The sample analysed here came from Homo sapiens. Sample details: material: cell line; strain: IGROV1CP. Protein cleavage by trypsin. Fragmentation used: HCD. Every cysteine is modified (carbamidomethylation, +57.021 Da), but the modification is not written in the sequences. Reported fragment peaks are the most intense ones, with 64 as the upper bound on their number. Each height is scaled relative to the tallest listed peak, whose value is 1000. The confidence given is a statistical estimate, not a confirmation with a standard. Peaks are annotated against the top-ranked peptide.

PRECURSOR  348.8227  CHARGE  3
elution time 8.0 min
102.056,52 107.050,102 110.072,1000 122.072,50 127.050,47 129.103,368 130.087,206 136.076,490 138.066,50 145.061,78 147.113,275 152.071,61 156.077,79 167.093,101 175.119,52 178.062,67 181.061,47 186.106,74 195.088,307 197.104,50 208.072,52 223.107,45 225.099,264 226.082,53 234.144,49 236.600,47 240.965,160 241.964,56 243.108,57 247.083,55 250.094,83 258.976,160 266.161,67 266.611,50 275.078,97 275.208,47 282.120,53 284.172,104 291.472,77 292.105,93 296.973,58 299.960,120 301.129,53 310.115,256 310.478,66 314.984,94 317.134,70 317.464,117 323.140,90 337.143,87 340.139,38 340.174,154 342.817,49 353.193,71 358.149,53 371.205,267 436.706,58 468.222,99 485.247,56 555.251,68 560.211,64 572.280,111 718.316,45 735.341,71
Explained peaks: y1 +K = 147.11 | y2 +H = 284.17 | y3 +S = 371.21 | y3 2+ = 186.11 | y4 +N = 485.25 | y5 +S = 572.28 | y6 +Y = 735.34 | y7 2+ +H = 436.71 | y7 3+ = 291.47 | y8 3+ +G = 310.48 | b3 +DGH = 310.12 | b5 +YS = 560.21 | y1-H2O = 129.10 | y1-NH3 = 130.09 | y2-H2O = 266.16 | y3-H2O = 353.19 | y4-NH3 = 468.22 | y5-NH3 = 555.25 | y6-NH3 = 718.32 | b3-H2O = 292.11 | a2 = 145.06 | a3 = 282.12 | parent-H2O 3+ = 342.82 | int. GH-CO = 167.09 | int. GH = 195.09 | int. SH-CO = 197.10 | int. SH = 225.10 | int. HY = 301.13 | int. GHY = 358.15 | Imm-H = 110.07 | Imm-Y = 136.08
Matches:
#1 DGHYSNSHK	very high, 99%
Mods: none; Chemical formula: C43H61N15O16; Precursor error: +4.0 ppm; Species: Homo sapiens; Neutral mass: 1043.446 Da; Order not shown by the fragments: none